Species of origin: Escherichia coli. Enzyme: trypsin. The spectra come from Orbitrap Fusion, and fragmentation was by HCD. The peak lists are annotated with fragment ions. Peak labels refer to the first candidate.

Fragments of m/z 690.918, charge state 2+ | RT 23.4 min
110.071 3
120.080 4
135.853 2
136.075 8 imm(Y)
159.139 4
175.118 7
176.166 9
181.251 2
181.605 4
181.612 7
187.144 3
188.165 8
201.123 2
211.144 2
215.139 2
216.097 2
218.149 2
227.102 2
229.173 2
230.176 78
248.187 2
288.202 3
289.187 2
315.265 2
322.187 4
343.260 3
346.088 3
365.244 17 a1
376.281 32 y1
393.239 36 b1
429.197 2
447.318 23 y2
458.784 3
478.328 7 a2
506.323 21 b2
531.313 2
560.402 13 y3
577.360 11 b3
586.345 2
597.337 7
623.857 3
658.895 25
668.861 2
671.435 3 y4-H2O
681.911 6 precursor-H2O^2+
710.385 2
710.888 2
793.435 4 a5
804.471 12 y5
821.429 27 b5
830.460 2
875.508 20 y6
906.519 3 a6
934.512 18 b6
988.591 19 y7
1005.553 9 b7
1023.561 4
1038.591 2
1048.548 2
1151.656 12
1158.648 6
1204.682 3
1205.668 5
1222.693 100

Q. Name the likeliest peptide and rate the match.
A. [TMT6plex]-YLADEIAK[TMT6plex], high

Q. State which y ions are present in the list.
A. y1, y2, y3, y5, y6 and y7.

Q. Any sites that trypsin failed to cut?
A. Zero.

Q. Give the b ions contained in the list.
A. b1, b2, b3, b5, b6 and b7.